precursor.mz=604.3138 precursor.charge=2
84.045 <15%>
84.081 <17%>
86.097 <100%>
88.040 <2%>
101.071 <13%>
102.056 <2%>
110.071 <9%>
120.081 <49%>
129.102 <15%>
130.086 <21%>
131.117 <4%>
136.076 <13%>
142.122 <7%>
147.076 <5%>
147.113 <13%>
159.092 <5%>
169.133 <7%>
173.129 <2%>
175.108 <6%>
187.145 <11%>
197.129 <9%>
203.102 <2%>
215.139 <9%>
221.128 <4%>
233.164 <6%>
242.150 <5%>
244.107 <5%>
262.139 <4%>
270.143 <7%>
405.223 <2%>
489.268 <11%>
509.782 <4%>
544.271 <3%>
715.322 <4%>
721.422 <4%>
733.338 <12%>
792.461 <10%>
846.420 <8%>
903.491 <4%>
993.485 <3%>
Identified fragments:
y1+ 147.113
y2+ 262.139
y5+ 489.268
y7+ 733.338
y8+ 846.420
y9+ 993.485
b2+ 215.139
y1-H2O+ 129.102
y1-NH3+ 130.086
y7-H2O+ 715.322
b2-H2O+ 197.129
a2+ 187.145
E-H2O immonium 84.045
K-NH3 immonium 84.081
L/I immonium 86.097
D immonium 88.040
E immonium 102.056
F immonium 120.081
Top hit: LTFLEN(+0.98)GGLDK
Probability correct: 98%
Modified residues: deamidation on N6
Chemical formula: C54H86N12O19
Error: -0.1 ppm
Explained intensity: 71%
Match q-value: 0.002
Observed mass: 1206.613 Da
Residues the ladder does not order: L1-T2, E5-N6, G7-L9

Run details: The biological source of the sample is Arabidopsis thaliana. Sample details: strain: Col-0; material: roots; treatment: naphthyl acetic acid; dose: 5 µM; time: 3 days after treatment (17 days growth); medium: 0.3x Murashige and Skoog, 1% sucrose, liquid; extract: anti-GFP co-immunoprecipitation of crosslinked microsomes. The enzyme used for digestion was trypsin. For these measurements the instrument was Q Exactive.